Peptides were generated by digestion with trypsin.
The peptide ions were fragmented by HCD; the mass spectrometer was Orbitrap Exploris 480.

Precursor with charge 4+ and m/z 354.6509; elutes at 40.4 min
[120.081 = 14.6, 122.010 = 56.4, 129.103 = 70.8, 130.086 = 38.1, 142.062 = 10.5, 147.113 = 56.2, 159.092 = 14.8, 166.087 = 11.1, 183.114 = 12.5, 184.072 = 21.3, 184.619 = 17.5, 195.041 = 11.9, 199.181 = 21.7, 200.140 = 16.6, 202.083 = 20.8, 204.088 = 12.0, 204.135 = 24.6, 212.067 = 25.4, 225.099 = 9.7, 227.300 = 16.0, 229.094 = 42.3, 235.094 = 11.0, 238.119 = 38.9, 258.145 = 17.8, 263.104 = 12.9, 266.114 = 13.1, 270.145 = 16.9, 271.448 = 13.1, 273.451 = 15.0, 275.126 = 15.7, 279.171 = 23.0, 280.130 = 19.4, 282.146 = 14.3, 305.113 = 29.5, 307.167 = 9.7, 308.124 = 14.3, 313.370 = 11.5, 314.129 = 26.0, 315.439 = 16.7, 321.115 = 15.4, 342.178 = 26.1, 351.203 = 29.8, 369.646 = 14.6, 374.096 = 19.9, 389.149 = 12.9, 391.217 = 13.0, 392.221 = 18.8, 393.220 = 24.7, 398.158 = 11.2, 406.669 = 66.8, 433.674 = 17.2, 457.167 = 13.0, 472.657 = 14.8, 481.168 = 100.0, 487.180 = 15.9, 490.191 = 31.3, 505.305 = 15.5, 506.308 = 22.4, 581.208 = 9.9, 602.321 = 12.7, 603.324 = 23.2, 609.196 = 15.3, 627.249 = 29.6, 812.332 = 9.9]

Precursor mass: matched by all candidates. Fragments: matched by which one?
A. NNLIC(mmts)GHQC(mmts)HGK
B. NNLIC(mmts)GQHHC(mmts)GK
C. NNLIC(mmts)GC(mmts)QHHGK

B: NNLIC(mmts)GQHHC(mmts)GK.

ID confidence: very strong, 99%
Peak assignments:
129.103: y1-H2O
130.086: y1-NH3
147.113: y1
204.135: y2
212.067: b2-NH3
229.094: b2
271.448: y7+++
314.129: y5++
321.115: y8+++
342.178: b3
369.646: y6-NH3++
398.158: y7-NH3++
406.669: y7++
472.657: y8-NH3++
481.168: y8++
490.191: y4
627.249: y5
812.332: y7